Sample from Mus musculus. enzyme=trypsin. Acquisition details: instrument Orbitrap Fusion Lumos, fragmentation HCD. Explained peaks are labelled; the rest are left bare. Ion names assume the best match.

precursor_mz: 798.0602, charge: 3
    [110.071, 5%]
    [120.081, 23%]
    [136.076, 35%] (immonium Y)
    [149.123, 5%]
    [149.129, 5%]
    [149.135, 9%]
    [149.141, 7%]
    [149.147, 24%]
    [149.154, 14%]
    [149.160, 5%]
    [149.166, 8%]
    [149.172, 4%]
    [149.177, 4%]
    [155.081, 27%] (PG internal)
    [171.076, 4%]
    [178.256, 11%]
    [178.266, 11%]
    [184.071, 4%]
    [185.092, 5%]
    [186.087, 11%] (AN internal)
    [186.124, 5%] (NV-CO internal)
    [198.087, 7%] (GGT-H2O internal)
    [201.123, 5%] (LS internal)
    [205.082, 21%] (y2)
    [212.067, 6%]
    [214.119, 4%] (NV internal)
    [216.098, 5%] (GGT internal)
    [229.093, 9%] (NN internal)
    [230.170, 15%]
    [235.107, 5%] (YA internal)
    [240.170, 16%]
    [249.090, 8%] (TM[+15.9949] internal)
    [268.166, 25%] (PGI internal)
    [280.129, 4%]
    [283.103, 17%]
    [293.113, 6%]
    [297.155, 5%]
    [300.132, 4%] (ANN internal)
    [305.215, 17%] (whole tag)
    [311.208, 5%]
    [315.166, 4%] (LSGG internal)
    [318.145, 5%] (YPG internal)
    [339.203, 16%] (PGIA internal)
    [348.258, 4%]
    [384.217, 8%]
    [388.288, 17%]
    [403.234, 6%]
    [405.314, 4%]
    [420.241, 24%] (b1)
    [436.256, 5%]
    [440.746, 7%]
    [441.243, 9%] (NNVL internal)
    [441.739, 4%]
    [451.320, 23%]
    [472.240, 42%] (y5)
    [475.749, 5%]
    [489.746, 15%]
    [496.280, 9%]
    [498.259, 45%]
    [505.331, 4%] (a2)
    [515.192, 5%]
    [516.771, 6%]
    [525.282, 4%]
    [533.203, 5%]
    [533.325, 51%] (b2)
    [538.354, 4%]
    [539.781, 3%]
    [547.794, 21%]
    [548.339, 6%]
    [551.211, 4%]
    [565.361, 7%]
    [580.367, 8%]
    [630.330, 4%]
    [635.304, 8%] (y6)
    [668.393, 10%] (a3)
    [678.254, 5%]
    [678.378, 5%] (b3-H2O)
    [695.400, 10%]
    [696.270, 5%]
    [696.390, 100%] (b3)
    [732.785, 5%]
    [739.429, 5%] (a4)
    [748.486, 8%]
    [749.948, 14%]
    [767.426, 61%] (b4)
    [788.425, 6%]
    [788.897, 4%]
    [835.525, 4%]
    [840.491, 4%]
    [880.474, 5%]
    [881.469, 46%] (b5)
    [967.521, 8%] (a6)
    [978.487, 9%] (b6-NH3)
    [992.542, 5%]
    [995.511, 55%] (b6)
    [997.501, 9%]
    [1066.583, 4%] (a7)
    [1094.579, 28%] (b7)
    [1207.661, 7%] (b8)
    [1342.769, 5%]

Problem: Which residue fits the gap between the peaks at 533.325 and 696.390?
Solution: The gap comes to 163.065. The residue that fits is tyrosine (Y), residue mass 163.063.

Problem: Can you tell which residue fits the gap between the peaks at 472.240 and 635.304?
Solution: They sit 163.064 apart, and that matches tyrosine (Y) (residue mass 163.063).

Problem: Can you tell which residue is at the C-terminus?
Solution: Aspartate, i.e. D.

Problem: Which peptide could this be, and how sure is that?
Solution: [+304.2071]-DLYANNVLSGGTTM[+15.9949]YPGIAD - almost certain, 99%

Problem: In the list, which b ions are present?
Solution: b1, b2, b3, b4, b5, b6, b7 and b8.